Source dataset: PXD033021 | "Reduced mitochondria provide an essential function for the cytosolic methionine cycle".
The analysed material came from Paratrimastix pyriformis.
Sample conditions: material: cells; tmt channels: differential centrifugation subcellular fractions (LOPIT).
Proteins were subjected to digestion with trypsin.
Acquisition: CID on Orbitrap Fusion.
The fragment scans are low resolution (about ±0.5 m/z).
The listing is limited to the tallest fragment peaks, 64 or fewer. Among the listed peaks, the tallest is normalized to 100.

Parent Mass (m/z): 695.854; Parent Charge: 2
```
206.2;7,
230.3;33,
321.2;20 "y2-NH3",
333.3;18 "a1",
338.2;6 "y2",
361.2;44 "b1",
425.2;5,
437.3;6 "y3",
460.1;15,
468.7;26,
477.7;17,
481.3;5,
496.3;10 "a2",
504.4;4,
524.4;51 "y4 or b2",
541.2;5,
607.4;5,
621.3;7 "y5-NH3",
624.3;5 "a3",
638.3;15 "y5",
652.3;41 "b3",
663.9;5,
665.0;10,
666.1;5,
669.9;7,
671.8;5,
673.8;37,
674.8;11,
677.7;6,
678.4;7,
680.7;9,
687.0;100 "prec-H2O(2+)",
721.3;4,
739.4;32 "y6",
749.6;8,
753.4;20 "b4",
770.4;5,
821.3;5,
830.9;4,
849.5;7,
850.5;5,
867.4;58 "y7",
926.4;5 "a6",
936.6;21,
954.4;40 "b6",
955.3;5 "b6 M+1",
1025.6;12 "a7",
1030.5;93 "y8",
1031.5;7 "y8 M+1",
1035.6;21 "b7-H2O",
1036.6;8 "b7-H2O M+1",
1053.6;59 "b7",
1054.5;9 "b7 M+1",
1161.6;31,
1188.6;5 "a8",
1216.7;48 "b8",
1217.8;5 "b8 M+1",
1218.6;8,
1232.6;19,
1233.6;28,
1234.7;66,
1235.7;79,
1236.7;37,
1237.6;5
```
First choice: [TMT6plex]-MYQTNSVYR (99%)
Calculated monoisotopic mass: 1389.6914 Da